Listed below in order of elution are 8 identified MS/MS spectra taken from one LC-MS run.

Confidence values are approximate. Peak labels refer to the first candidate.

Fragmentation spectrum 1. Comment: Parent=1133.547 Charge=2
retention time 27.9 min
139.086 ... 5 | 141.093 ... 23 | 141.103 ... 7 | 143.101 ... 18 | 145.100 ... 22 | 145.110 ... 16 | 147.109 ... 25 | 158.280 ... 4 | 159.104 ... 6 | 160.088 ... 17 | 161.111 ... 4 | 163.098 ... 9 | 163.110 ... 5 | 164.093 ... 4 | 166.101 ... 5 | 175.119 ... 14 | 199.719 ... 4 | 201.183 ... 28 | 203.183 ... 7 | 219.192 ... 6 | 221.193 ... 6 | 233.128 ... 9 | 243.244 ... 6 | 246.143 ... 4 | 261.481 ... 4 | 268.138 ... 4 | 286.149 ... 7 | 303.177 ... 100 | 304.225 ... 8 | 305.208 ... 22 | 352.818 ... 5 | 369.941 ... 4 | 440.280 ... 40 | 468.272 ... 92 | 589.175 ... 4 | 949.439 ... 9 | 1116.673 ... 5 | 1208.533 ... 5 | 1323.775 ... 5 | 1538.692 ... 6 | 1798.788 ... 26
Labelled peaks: y1 175.12; y2 303.18; y9 949.44; y11 1208.53; y14 1538.69; y16 1798.79; b1 468.27; y2-NH3 286.15; a1 440.28; whole tag 305.21
Potential peptides:
#1 (+304.21)-YPYTTQMQGANFAADQR (fairly high, 90%)
Calculated monoisotopic mass: 2265.0791 Da
Protein: Phycocyanin alpha subunit (cpcA1, B0JHB6)
Protein positions: 63-79

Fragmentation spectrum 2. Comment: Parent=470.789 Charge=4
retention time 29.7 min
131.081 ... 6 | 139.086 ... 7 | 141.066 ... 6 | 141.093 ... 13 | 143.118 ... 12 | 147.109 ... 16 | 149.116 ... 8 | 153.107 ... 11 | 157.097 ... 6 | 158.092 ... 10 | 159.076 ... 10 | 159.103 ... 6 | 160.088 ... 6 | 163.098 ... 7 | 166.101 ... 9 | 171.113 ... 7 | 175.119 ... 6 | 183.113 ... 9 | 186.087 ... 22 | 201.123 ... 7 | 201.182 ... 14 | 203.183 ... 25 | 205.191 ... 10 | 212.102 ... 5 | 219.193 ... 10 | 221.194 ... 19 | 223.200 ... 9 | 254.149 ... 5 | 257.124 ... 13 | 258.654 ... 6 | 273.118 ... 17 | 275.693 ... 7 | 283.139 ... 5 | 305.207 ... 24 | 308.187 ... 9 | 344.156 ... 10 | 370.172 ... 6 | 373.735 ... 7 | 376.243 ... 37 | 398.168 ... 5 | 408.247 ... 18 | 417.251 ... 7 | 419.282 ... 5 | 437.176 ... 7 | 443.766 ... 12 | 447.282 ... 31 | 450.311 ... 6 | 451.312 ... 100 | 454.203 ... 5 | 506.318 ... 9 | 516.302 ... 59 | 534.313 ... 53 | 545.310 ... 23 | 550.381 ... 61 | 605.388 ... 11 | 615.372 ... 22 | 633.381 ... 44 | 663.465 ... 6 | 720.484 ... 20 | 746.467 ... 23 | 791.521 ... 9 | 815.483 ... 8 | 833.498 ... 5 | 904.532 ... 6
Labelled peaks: y1 451.31; y2 550.38; y2^2+ 275.69; y3 663.47; y4 720.48; y5 791.52; b1 376.24; b2 447.28; b3 534.31; b4 633.38; b5 746.47; b6 833.50; b7 904.53; b3-H2O 516.30; b4-H2O 615.37; b6-H2O 815.48; a3 506.32; a4 605.39; int. AS-CO 131.08; int. AS-H2O 141.07; int. GI-CO 143.12; int. AN-CO 158.09; int. AS 159.08; int. GI 171.11; int. IS-H2O 183.11; int. AN 186.09; int. IS 201.12; int. ANA 257.12; int. SAN 273.12; whole tag 305.21
Potential peptides:
#1 (+304.21)-AASVISANAAGIVK(+304.21) (high, 99%)
Calculated monoisotopic mass: 1879.1352 Da
Protein: Allophycocyanin beta subunit (apcB, B0JRU8)
Protein positions: 40-53

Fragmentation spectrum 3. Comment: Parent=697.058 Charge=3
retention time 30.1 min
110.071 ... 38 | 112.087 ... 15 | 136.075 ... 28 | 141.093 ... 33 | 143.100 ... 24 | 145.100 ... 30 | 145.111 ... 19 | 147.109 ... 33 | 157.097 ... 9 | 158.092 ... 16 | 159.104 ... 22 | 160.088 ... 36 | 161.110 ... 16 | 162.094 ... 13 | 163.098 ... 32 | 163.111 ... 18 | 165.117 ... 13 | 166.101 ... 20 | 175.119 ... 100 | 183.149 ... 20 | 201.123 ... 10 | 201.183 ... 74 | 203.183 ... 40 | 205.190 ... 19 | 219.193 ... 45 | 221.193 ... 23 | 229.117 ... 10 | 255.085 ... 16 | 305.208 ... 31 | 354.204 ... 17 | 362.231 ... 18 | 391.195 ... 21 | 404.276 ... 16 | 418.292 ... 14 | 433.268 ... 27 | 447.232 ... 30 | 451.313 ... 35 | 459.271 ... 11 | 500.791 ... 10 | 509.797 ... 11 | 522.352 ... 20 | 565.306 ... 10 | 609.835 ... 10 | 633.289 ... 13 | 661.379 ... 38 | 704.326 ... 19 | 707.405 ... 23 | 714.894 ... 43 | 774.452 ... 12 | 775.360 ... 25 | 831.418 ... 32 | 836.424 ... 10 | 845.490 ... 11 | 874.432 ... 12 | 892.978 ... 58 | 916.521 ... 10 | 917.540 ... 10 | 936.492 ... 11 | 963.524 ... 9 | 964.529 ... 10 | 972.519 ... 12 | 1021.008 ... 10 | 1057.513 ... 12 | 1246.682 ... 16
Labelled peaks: y1 175.12; y3 391.20; y7 831.42; y13^2+ 714.89; b1 362.23; b2 433.27; b4 661.38; b5 774.45; b6 845.49; y1-NH3 158.09; y9-NH3 1057.51; imm. R-NH3 112.09
Potential peptides:
#1 (+304.21)-GAIDIAAVSRPLTESER (high, 99%)
Calculated monoisotopic mass: 2088.1482 Da
Protein: Phosphate-binding protein PstS homolog (MAE_32380, B0JLN6)
Protein positions: 129-145

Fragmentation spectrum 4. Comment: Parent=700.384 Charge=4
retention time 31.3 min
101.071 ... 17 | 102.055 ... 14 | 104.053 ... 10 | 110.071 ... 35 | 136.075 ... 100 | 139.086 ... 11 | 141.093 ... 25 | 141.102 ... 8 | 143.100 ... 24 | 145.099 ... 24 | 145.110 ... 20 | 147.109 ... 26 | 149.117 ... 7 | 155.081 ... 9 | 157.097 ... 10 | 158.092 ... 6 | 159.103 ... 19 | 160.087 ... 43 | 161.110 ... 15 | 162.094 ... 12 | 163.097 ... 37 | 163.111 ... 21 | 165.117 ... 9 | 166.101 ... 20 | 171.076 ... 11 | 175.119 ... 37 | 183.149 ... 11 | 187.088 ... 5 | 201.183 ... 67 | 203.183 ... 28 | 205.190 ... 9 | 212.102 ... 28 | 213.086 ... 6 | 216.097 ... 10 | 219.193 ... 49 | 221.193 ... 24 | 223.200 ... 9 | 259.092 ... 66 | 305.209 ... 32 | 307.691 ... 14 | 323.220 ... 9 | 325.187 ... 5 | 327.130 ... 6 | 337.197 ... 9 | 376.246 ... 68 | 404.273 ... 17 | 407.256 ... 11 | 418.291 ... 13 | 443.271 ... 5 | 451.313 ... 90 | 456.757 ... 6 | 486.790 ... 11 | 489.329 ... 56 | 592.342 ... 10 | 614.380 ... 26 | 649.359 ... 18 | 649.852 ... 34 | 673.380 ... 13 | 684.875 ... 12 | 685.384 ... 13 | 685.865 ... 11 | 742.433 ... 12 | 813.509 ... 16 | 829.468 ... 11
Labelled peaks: y1 451.31; y2 614.38; y2^2+ 307.69; y4 742.43; y5 829.47; b1 376.25; b2 489.33; b5 813.51; y6-H2O^2+ 456.76; int. SGA 216.10; int. IPN 325.19; int. PGDG 327.13; imm. E 102.06; imm. M 104.05; imm. Y 136.08; whole tag 305.21
Potential peptides:
#1 (+304.21)-AIPNLLVMRPGDGTETSGAYK(+304.21) (fairly high, 90%)
Calculated monoisotopic mass: 2797.5258 Da
Protein: Transketolase (MAE_14970, B0JUD1)
Protein positions: 490-510

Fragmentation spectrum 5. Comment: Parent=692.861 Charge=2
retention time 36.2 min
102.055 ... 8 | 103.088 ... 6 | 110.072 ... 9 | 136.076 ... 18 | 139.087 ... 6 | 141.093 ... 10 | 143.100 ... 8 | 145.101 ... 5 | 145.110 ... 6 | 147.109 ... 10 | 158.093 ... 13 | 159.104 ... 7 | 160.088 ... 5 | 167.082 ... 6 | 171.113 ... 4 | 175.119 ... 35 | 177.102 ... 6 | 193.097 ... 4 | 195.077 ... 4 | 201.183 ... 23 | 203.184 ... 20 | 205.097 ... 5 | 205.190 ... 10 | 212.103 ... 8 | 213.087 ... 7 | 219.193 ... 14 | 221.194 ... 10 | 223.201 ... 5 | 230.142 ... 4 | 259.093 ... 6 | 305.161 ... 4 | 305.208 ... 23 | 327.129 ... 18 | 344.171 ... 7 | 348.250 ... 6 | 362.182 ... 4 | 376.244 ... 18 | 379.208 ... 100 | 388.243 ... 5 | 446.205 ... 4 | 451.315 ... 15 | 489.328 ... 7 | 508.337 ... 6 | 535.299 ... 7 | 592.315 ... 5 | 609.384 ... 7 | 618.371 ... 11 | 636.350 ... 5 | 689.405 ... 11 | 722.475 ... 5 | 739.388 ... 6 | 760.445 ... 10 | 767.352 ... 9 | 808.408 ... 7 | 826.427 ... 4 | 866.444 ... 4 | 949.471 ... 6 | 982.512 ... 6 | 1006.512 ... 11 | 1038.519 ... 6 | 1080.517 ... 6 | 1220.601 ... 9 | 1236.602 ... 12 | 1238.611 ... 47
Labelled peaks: y1 175.12; y3 379.21; y7 767.35; b1 376.24; b2 489.33; b3 618.37; b4 689.41; b5 760.45; b7 1006.51; y1-NH3 158.09; y2-NH3 305.16; y3-NH3 362.18; a1 348.25; imm. E 102.06; whole tag 305.21
Potential peptides:
#1 (+304.21)-AIEAAMDGFR (high, 99%)
Calculated monoisotopic mass: 1383.7123 Da
Protein: Adenosylhomocysteinase (ahcY, B0JWW0)
Protein positions: 250-259

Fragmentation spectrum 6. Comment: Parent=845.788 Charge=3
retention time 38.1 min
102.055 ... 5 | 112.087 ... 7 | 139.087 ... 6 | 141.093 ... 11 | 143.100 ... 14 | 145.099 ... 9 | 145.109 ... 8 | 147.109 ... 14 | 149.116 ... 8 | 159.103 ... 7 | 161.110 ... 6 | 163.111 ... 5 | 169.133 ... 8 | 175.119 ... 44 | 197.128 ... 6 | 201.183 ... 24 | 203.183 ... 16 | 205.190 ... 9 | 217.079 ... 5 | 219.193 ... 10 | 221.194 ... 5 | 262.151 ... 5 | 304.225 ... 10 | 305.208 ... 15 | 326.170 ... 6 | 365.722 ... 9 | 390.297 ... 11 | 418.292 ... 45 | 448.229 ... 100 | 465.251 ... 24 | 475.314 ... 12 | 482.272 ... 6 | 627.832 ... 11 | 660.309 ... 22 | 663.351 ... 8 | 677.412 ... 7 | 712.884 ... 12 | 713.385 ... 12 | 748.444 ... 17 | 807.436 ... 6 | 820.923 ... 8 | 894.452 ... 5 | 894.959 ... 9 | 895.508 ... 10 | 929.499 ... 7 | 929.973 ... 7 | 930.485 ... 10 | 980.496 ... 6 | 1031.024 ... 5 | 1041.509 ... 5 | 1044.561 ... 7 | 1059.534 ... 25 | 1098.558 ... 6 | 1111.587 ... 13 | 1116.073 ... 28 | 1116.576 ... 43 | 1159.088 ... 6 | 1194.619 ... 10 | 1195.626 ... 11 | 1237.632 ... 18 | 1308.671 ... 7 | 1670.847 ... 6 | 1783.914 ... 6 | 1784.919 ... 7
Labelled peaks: y1 175.12; y2 262.15; y3 448.23; y5 660.31; y7 929.50; y7^2+ 465.25; y10^2+ 627.83; y11^2+ 663.35; y12^2+ 712.88; y14^2+ 820.92; y15^2+ 894.45; y16^2+ 929.97; y17^2+ 980.50; y18^2+ 1031.02; y19^2+ 1059.53; b1 418.29; b2 475.31; b4 677.41; b5 748.44; b6 895.51; b8 1111.59; b17^2+ 1044.56; y8-NH3 1041.51; y10-NH3 1237.63; y11-NH3 1308.67; a1 390.30; int. PV-CO 169.13; int. PV 197.13; int. SE 217.08; int. PVE 326.17; int. LRPD 482.27; imm. E 102.06; imm. R-NH3 112.09; y12^2+ M+1 713.39; y15^2+ M+1 894.96
Potential peptides:
#1 (+304.21)-LGTTAFSEVAPVELRPDWSR (high, 99%)
Calculated monoisotopic mass: 2534.3436 Da
Protein: Phycobilisome rod linker polypeptide (cpcC1, B0JHB8)
Protein positions: 10-29

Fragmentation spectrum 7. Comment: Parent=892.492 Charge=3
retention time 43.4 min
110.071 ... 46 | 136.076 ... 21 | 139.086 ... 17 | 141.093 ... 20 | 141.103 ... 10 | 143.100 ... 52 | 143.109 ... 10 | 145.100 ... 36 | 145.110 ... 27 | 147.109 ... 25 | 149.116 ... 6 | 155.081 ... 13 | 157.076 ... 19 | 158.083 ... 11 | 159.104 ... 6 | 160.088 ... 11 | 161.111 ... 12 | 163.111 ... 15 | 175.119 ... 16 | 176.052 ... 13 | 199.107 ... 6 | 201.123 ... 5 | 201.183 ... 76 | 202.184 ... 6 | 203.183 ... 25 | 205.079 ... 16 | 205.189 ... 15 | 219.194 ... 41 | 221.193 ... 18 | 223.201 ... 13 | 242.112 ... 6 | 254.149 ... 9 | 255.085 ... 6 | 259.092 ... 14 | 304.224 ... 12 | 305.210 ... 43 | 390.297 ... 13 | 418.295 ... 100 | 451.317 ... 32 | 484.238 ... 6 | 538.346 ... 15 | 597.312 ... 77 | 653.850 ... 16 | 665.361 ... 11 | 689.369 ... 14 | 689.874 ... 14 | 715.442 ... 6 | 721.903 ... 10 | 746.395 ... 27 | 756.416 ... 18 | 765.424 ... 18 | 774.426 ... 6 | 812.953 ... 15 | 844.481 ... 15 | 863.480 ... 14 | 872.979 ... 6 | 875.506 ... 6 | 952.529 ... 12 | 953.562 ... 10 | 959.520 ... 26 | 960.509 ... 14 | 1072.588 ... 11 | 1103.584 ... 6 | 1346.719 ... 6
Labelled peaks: y1 175.12; y7 715.44; y8 844.48; y17^2+ 863.48; b9^2+ 597.31; b10^2+ 653.85; b11^2+ 689.37; b12^2+ 746.40; whole tag 305.21; b11^2+ M+1 689.87
Potential peptides:
#1 (+304.21)-RTPGFSGADLANLLNEAAILTAR (fairly high, 90%)
Calculated monoisotopic mass: 2674.4709 Da
Protein: ATP-dependent zinc metalloprotease FtsH (ftsH, B0JX73)
Protein positions: 373-395

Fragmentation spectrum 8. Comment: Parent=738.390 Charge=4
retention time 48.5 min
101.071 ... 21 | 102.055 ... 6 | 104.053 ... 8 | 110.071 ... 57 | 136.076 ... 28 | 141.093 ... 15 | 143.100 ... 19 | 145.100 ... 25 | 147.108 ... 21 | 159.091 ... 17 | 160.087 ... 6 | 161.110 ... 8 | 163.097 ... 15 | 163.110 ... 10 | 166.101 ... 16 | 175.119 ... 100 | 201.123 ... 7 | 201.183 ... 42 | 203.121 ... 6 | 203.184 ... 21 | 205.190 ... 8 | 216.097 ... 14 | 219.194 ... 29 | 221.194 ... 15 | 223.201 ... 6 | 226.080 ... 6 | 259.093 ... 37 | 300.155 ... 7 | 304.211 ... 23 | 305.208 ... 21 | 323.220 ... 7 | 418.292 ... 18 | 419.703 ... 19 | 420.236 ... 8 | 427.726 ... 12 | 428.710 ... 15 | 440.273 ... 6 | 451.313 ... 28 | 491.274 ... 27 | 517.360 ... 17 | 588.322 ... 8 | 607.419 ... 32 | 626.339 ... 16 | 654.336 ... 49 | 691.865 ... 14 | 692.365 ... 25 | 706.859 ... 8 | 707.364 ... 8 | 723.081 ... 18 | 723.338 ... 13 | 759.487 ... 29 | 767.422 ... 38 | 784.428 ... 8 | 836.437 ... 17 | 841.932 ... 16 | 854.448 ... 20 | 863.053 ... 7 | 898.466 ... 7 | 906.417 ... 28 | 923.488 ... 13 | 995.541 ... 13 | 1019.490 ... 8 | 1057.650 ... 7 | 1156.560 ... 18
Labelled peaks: y1 175.12; y2 607.42; y2^2+ 304.21; y10^2+ 691.87; b2 491.27; b3 654.34; b4 767.42; b5 854.45; b8 1156.56; b5-H2O 836.44; b6-H2O 923.49; a3 626.34; int. LDA 300.16; imm. Q 101.07; imm. E 102.06; imm. M 104.05; imm. Y 136.08
Potential peptides:
#1 (+304.21)-GEYLSSSQLDALSAMVADSNK(+304.21)R (fairly high, 90%)
Calculated monoisotopic mass: 2949.5327 Da
Protein: Phycocyanin beta subunit (cpcB1, B0JHB5)
Protein positions: 16-37

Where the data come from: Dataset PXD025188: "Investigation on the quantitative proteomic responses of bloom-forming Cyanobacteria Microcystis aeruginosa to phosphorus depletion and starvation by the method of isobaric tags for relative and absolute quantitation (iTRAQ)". The sample was sourced from Microcystis aeruginosa. Cells ground in liquid nitrogen, TCA/acetone precipitation, SDT lysis, FASP trypsin digestion, 8-plex iTRAQ labelling, pooled, SCX fractionation into 15 fractions, C18 nanoLC-MS/MS (60 min) on Q Exactive, positive mode, top-10 HCD. enzyme=trypsin. Note that the data were acquired on Q Exactive HF with HCD fragmentation.